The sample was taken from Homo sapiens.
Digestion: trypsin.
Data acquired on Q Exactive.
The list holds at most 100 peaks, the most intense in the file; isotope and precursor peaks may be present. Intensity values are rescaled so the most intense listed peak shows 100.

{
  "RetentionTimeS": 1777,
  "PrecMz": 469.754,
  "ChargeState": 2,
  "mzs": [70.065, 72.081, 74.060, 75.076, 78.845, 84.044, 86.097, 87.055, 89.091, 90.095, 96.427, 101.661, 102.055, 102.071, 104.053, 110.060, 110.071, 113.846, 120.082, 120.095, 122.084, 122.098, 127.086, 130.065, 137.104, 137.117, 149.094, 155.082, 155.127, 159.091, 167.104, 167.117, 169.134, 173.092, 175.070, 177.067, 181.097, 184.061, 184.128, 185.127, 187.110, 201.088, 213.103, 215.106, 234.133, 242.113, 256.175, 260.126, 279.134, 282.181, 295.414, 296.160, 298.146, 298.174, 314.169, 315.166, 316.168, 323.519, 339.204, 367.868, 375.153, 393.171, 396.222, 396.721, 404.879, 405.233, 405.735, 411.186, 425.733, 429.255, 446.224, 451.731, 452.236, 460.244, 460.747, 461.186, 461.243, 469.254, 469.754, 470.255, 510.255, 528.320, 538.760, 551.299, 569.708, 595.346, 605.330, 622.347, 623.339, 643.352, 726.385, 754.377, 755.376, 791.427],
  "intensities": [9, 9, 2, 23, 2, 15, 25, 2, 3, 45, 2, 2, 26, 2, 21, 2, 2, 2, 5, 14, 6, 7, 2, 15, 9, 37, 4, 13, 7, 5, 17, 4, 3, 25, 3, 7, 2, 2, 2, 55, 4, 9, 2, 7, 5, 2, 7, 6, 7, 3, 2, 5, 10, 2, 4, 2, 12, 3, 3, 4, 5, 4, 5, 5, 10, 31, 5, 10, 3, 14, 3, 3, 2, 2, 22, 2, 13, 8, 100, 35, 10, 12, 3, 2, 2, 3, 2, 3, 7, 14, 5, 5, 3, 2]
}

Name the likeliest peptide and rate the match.
  ER[Label:13C(6)15N(4)]DVIMR[Label:13C(6)15N(4)], near certain, 99%

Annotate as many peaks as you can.
185.127 y1
316.168 y2
429.255 y3
528.320 y4
643.352 y5
405.233 y6^2
296.160 b2
411.186 b3
510.255 b4
623.339 b5
754.377 b6
167.117 y1-H2O
279.134 b2-NH3
393.171 b3-H2O
605.330 b5-H2O
102.055 a1
595.346 a5
726.385 a6
460.747 prec-H2O^2
461.243 prec-NH3^2
469.754 prec^2
72.081 immonium V
84.044 immonium E-H2O
86.097 immonium L/I
104.053 immonium M
405.735 y6^2 M+1
470.255 prec^2 M+1
755.376 b6 M+1